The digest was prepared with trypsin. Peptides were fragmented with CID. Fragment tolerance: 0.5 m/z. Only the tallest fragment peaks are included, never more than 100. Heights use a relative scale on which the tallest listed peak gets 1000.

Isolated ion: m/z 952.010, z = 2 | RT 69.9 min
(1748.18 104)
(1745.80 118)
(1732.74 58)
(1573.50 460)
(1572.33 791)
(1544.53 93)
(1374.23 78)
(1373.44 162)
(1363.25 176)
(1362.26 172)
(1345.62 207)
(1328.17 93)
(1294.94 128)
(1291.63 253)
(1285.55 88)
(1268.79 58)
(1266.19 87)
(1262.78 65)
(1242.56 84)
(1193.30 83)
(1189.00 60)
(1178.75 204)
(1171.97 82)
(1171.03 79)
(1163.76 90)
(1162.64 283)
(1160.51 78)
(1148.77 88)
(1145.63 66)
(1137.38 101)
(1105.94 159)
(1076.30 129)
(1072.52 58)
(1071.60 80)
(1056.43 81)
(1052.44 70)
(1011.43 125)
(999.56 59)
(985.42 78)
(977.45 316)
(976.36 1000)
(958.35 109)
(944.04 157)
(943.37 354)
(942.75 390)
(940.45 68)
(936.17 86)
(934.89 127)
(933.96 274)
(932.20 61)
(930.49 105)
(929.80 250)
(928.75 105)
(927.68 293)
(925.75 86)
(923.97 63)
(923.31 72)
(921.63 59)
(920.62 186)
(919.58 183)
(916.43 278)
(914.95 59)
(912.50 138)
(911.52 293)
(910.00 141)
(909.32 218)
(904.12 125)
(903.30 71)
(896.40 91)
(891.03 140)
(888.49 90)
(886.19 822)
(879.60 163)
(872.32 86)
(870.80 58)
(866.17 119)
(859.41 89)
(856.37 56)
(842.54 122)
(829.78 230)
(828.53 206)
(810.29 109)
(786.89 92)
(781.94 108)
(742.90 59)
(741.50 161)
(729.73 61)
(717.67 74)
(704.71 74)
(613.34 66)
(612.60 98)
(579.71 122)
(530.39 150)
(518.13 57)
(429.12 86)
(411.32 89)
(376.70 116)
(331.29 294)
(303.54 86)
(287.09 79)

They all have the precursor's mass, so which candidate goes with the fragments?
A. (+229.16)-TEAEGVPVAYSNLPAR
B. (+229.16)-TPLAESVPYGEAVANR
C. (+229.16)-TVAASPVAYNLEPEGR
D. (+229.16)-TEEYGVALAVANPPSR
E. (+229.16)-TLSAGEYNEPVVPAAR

It's B: (+229.16)-TPLAESVPYGEAVANR. b and y ions matched to peaks: 5 for A, 14 for B, 4 for C, 6 for D and 5 for E.

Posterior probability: 99%
Annotated peaks: 530.39 y5 | 879.60 y8 | 976.36 y9 | 1162.64 y11 | 1291.63 y12 | 786.89 y15²⁺ | 331.29 b1 | 612.60 b4 | 741.50 b5 | 828.53 b6 | 927.68 b7 | 1145.63 y11-NH3 | 942.75 precursor-H2O²⁺ | 928.75 b7 iso1 | 977.45 y9 iso1 | 1163.76 y11 iso1